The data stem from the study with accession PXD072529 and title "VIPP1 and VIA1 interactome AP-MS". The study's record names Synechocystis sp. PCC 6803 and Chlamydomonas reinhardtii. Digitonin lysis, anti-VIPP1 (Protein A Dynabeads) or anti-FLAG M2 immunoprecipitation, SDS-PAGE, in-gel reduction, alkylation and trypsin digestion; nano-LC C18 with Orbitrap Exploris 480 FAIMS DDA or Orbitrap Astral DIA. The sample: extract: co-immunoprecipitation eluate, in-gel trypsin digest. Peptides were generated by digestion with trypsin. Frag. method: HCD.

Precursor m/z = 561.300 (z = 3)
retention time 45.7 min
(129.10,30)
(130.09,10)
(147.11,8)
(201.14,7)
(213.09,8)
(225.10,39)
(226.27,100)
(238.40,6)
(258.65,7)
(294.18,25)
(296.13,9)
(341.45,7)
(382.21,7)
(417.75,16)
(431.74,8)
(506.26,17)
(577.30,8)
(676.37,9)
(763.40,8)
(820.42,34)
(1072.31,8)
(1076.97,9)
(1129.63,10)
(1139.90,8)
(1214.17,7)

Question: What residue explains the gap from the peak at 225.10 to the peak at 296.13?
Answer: Difference 71.03, in line with alanine (A) (residue mass 71.04).

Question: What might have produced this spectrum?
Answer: SHAEKPLVGSVAPDFK [0.99]

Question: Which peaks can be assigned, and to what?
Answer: 129.10: y1-H2O | 130.09: y1-NH3 | 147.11: y1 | 213.09: int PD | 225.10: b2 | 294.18: y2 | 296.13: b3 | 382.21: b7(2+) | 431.74: b8(2+) | 506.26: y4 | 577.30: y5 | 676.37: y6 | 763.40: b7 | 820.42: y8 | 1129.63: y11